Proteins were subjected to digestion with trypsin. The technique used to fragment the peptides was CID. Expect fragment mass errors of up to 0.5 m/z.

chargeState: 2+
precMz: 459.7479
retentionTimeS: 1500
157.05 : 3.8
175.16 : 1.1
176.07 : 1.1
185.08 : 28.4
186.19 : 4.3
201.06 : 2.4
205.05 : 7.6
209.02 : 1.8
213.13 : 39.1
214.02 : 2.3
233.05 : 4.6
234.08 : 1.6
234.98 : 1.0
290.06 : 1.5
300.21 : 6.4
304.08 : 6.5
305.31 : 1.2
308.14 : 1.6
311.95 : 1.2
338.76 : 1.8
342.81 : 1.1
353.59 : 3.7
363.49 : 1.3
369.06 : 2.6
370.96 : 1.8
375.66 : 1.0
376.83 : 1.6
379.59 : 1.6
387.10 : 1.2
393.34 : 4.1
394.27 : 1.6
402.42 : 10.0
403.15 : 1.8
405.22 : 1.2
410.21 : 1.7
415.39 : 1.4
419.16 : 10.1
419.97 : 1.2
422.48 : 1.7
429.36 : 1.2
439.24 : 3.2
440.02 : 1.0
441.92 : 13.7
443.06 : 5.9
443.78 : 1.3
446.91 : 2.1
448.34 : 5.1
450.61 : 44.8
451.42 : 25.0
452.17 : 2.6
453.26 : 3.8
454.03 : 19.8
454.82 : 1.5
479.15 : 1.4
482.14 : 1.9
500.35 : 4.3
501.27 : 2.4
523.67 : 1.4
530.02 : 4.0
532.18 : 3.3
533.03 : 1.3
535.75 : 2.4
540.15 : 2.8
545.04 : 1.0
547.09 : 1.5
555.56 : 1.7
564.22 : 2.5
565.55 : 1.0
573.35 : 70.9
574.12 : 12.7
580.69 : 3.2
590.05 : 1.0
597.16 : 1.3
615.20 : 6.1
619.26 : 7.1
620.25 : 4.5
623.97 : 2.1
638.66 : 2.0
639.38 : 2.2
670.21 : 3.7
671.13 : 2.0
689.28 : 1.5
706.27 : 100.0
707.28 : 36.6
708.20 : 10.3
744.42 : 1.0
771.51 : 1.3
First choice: VISSLDER (99%)
Elemental formula: C38H67N11O15
Theoretical neutral mass: 917.4818 Da
Explained intensity: 50%
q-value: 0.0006
Precursor neutral mass: 917.481 Da
Marked peaks:
157.05	y1-H2O
185.08	a2
213.13	b2
300.21	b3
304.08	y2
353.59	y6^2
419.16	y3
419.97	y3 13C
450.61	precursor-H2O^2
500.35	b5
532.18	y4
533.03	y4 13C
615.20	b6
619.26	y5
706.27	y6
707.28	y6 13C